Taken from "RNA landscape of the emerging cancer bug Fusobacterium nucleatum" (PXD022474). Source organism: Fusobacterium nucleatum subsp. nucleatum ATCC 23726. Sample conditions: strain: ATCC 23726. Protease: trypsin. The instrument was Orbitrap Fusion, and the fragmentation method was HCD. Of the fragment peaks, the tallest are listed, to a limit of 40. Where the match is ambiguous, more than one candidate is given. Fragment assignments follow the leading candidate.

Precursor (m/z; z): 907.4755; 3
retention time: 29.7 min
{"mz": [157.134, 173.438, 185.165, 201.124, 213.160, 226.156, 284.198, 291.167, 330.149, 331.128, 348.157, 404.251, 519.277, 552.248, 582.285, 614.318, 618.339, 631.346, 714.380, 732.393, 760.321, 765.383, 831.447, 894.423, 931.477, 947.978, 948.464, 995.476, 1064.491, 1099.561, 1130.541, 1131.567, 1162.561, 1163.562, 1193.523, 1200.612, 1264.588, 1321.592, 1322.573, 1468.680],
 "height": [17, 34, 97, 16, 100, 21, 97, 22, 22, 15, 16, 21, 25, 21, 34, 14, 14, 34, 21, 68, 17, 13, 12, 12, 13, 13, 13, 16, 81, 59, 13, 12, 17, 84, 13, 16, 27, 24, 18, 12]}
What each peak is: y3 +SGK (291.17), y4 +L (404.25), y5 +D (519.28), y6 +V (618.34), y7 +M[Oxidation] (765.38), y8 +E (894.42), y9 +T (995.48), y11 +PA (1163.56), y11^2 (582.29), y17^2 (947.98), y22^2 (1162.56), b2 +IV (213.16), b3 +A (284.20), y9-64 (931.48), y11-64 (1099.56), y12-64 (1200.61), a2 (185.17), int LS (201.12), int PK (226.16), int GSGE (331.13), int PKEYL (631.35), int PKEYLT (732.39)
Interpretation: IVAIGSGEVPKEYLTPATEM[Oxidation]VDLSGK (99%)
Mods: oxidation on M20 | Theoretical neutral mass: 2719.3990 Da | Mass error: +2.1 ppm | Explained intensity: 67% | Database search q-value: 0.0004 | Taxon: Fusobacterium nucleatum